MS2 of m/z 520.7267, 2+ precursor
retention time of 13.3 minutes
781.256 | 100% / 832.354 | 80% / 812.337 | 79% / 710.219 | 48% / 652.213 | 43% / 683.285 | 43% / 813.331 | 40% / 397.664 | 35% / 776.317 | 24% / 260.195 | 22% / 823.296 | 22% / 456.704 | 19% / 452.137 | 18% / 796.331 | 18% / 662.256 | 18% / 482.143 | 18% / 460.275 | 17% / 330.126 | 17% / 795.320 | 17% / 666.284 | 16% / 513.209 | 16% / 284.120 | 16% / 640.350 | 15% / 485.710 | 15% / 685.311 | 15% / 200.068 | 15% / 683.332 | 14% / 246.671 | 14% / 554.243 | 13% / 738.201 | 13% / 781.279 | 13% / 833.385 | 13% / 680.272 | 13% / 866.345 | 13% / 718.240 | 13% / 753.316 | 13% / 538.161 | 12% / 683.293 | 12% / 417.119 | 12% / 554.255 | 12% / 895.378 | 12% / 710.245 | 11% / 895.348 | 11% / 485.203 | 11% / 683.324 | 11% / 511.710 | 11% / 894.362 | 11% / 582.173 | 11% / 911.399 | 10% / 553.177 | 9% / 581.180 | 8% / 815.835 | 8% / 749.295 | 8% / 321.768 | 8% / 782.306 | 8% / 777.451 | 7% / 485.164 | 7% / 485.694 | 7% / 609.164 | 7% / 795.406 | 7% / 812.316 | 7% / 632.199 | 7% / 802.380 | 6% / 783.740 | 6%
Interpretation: AHY[+79.9663]EAEIK
P(correct): 99%
Could also be: none close
PTMs: phosphorylation on Y3 | Calculated monoisotopic mass: 1039.4376 Da | Precursor mass error: +1.2 ppm | Cleavages seen: 6 of 7 | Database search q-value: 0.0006 | Protein: Glomulin (GLMN, Q92990) | Location: 518-525 | Species: Homo sapiens | Precursor neutral mass: 1039.439 Da | Stretches of unproven order: I7-K8
Ion assignments:
781.256 | 100% b6+ / 832.354 | 80% y6+ / 812.337 | 79% ? / 710.219 | 48% ? / 652.213 | 43% b5+ / 683.285 | 43% ? / 813.331 | 40% ? / 397.664 | 35% ? / 776.317 | 24% ? / 260.195 | 22% y2+ / 823.296 | 22% ? / 456.704 | 19% ? / 452.137 | 18% b3+ / 796.331 | 18% ? / 662.256 | 18% ? / 482.143 | 18% ? / 460.275 | 17% y4+ / 330.126 | 17% ? / 795.320 | 17% ? / 666.284 | 16% ? / 513.209 | 16% ? / 284.120 | 16% ? / 640.350 | 15% ? / 485.710 | 15% ? / 685.311 | 15% ? / 200.068 | 15% ? / 683.332 | 14% ? / 246.671 | 14% ? / 554.243 | 13% ? / 738.201 | 13% ? / 781.279 | 13% ? / 833.385 | 13% ? / 680.272 | 13% ? / 866.345 | 13% ? / 718.240 | 13% ? / 753.316 | 13% ? / 538.161 | 12% ? / 683.293 | 12% ? / 417.119 | 12% ? / 554.255 | 12% ? / 895.378 | 12% ? / 710.245 | 11% ? / 895.348 | 11% ? / 485.203 | 11% y7++ / 683.324 | 11% ? / 511.710 | 11% ? / 894.362 | 11% ? / 582.173 | 11% ? / 911.399 | 10% ? / 553.177 | 9% a4+ / 581.180 | 8% b4+ / 815.835 | 8% ? / 749.295 | 8% ? / 321.768 | 8% ? / 782.306 | 8% ? / 777.451 | 7% ? / 485.164 | 7% ? / 485.694 | 7% ? / 609.164 | 7% ? / 795.406 | 7% ? / 812.316 | 7% ? / 632.199 | 7% ? / 802.380 | 6% ? / 783.740 | 6% ?

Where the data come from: Taxonomy: Homo sapiens. Recorded for this sample: strain: HEK293T; material: cell lysate; extract: TiO2 phosphopeptide enrichment. Protease: trypsin.